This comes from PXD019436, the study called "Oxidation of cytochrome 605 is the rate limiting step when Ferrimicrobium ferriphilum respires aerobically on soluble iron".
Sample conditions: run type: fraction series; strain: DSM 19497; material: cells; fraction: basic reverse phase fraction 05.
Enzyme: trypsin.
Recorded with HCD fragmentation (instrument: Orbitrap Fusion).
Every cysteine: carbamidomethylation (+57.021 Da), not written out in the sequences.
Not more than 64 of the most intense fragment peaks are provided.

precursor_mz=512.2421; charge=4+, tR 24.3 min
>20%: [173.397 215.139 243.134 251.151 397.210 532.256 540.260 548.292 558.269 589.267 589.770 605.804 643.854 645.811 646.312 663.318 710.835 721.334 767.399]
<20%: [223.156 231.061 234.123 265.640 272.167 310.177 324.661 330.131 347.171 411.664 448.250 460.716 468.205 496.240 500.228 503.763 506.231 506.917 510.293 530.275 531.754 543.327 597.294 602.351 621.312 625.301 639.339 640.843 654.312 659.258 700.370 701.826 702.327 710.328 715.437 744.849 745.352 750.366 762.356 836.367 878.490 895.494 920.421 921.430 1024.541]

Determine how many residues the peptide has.
17 residues in total.

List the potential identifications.
1. LHGSYYDDAEKQEISYK (confidence 0.99)

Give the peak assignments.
[(663.32, "y_11²⁺"), (558.27, "b_5"), (605.80, "y_10²⁺"), (215.14, "internal EI-CO"), (243.13, "internal EI"), (251.15, "b_2"), (548.29, "y_9²⁺"), (540.26, "b_5-H2O"), (397.21, "y_3"), (767.40, "y_6"), (721.33, "b_6"), (654.31, "y_11-H2O²⁺"), (530.28, "a_5"), (223.16, "a_2"), (895.49, "y_7"), (510.29, "y_4"), (745.35, "y_12²⁺ M+1"), (448.25, "y_7²⁺"), (750.37, "y_6-NH3"), (1024.54, "y_8"), (639.34, "y_5"), (597.29, "y_10-NH3²⁺"), (744.85, "y_12²⁺"), (836.37, "b_7"), (231.06, "internal DD"), (503.76, "y_8-H2O²⁺"), (310.18, "y_2")]